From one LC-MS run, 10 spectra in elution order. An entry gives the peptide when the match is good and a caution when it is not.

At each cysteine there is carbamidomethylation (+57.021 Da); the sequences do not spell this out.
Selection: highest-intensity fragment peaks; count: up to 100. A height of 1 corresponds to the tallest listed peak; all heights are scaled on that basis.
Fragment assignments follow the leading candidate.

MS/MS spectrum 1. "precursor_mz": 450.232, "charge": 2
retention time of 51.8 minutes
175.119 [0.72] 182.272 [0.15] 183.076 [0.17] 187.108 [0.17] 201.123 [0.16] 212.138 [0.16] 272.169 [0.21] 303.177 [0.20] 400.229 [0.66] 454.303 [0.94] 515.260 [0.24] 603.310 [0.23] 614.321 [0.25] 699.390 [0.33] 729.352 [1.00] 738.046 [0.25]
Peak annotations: {"175.12": "y1", "272.17": "y2", "400.23": "y3", "515.26": "y4", "614.32": "y5", "729.35": "y6"}
Sequences that fit: {"GLDVDQPR": "very high"}

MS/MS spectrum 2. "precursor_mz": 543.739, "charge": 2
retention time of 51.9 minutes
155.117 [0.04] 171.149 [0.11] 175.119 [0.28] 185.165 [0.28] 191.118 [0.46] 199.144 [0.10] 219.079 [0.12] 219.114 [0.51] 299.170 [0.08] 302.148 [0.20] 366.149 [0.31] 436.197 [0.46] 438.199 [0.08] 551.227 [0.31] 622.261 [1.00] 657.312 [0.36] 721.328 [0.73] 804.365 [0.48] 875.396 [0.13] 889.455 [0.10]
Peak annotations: none
Sequences that fit: no reliable match

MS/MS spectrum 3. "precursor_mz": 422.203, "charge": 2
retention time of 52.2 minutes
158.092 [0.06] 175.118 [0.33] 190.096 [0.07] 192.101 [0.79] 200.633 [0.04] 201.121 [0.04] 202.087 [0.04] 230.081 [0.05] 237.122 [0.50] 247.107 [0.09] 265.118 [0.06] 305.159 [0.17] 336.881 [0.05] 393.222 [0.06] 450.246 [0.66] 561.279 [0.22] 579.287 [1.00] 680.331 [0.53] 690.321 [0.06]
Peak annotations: {"175.12": "y1", "393.22": "y3", "450.25": "y4", "579.29": "y5", "680.33": "y6", "265.12": "b2", "158.09": "y1-NH3", "305.16": "y2-NH3", "561.28": "y5-H2O", "247.11": "b2-H2O", "237.12": "a2"}
Sequences that fit: {"YTEGAFR": "high"}

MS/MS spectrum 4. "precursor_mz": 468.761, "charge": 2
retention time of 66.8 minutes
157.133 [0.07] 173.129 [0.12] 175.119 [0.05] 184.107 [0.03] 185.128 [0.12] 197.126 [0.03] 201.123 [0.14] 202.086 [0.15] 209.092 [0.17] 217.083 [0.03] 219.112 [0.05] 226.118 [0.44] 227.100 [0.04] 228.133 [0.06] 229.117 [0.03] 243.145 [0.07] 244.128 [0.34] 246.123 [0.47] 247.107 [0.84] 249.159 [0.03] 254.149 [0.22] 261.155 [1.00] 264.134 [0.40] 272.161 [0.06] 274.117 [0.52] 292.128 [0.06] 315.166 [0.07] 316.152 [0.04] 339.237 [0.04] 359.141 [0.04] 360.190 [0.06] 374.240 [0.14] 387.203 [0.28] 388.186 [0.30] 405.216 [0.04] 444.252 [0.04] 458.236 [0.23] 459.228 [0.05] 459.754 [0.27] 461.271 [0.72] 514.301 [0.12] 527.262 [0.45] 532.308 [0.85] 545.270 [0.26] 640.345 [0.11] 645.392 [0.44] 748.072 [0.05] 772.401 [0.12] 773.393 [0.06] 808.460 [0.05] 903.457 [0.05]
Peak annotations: {"261.16": "y2", "374.24": "y3", "461.27": "y4", "532.31": "y5", "645.39": "y6", "808.46": "y7", "292.13": "b2", "405.22": "b3", "243.15": "y2-H2O", "244.13": "y2-NH3", "514.30": "y5-H2O", "274.12": "b2-H2O", "387.20": "b3-H2O", "388.19": "b3-NH3", "458.24": "b4-H2O", "459.23": "b4-NH3", "545.27": "b5-H2O", "772.40": "b7-H2O", "264.13": "a2", "459.75": "precursor-H2O++", "157.13": "int LA-CO", "173.13": "int SI-CO", "185.13": "int LA", "201.12": "int SI", "228.13": "int IN", "254.15": "int LAS-H2O", "272.16": "int LAS", "315.17": "int SIN"}
Sequences that fit: {"QYLASINK": "very high"}

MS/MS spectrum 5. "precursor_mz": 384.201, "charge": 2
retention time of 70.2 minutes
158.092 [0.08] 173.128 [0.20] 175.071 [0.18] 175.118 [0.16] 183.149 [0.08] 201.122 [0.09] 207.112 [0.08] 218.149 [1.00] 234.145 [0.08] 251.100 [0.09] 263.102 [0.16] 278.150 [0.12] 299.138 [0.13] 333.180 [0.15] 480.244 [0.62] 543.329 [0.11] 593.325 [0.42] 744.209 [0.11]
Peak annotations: {"218.15": "y2", "333.18": "y3", "480.24": "y4", "593.33": "y5", "175.07": "b2", "201.12": "y2-NH3", "263.10": "int FD"}
Sequences that fit: {"SSIFDAK": "high"}

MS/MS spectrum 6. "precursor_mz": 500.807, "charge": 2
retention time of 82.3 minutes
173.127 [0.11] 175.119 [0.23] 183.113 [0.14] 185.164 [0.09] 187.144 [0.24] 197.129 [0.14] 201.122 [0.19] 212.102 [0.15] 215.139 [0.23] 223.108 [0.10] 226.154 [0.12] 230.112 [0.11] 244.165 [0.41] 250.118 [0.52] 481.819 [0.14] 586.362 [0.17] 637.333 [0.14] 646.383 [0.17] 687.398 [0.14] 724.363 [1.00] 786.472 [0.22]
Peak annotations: none
Sequences that fit: no peptide assigned

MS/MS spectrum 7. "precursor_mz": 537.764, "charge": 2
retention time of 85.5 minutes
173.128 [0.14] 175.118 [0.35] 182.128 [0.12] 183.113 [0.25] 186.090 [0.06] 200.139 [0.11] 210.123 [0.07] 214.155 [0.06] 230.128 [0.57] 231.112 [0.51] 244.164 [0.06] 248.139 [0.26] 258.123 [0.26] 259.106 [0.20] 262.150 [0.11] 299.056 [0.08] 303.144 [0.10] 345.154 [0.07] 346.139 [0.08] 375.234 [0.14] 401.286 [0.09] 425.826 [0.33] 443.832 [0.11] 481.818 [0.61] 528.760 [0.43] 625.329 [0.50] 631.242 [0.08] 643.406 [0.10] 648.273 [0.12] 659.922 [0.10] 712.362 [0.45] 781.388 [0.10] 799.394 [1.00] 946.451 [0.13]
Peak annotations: {"175.12": "y1", "262.15": "y2", "375.23": "y3", "625.33": "y5", "712.36": "y6", "799.39": "y7", "781.39": "y7-H2O", "258.12": "b2-H2O", "259.11": "b2-NH3", "345.15": "b3-H2O", "346.14": "b3-NH3", "248.14": "a2", "528.76": "precursor-H2O++"}
Sequences that fit: {"QFSSSYLSR": "very high"}

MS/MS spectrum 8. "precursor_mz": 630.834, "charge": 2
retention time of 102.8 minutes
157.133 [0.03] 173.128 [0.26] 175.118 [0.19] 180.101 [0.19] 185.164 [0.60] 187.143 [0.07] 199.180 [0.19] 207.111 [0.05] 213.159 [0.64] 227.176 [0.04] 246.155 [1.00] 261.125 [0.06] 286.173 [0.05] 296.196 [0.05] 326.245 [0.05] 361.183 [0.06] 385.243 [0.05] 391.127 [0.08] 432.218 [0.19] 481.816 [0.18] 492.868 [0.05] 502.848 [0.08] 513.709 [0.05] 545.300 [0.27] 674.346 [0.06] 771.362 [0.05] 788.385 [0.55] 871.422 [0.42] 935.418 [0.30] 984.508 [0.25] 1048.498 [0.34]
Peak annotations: none
Sequences that fit: not identified

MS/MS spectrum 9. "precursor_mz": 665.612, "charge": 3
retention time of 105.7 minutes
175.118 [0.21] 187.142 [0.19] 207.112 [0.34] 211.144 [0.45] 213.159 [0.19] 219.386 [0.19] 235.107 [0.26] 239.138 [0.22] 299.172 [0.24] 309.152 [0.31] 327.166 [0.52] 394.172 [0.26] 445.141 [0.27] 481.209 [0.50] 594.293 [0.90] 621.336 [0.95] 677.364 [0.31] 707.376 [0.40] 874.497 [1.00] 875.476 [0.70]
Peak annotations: none
Sequences that fit: no peptide assigned

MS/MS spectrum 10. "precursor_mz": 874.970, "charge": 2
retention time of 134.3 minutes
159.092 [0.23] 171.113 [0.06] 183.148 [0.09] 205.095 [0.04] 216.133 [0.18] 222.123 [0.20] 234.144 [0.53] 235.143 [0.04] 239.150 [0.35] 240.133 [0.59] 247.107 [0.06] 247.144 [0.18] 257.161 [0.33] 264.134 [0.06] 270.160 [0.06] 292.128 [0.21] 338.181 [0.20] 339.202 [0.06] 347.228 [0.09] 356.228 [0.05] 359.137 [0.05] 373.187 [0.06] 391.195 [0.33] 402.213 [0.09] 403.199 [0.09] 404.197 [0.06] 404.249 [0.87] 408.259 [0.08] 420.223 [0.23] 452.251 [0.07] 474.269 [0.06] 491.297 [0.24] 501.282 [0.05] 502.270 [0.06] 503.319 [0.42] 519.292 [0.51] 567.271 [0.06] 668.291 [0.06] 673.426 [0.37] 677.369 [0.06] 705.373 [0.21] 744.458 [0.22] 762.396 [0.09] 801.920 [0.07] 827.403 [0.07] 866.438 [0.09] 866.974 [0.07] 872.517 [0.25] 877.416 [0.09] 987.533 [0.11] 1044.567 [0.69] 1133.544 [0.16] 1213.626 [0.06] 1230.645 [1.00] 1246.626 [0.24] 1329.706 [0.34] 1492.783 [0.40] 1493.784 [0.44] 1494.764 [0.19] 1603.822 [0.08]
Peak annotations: none
Sequences that fit: unknown

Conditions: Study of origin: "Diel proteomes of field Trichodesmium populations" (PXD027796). Hand-picked colonies rinsed in filtered seawater, collected on 0.2 µm filters and flash frozen; SDS protein extraction, tube-gel trypsin digestion; 4 h C18 nanoLC gradient on a Q Exactive HF, MS1 m/z 380-1280, data-dependent acquisition. Conditions of this sample: organism: Trichodesmium; material: colonies of mixed morphology; setting: open ocean surface, subtropical Atlantic; extract: SDS protein extract, tryptic digest. The proteins were cleaved with trypsin. What were the spectra measured on? Q Exactive HF.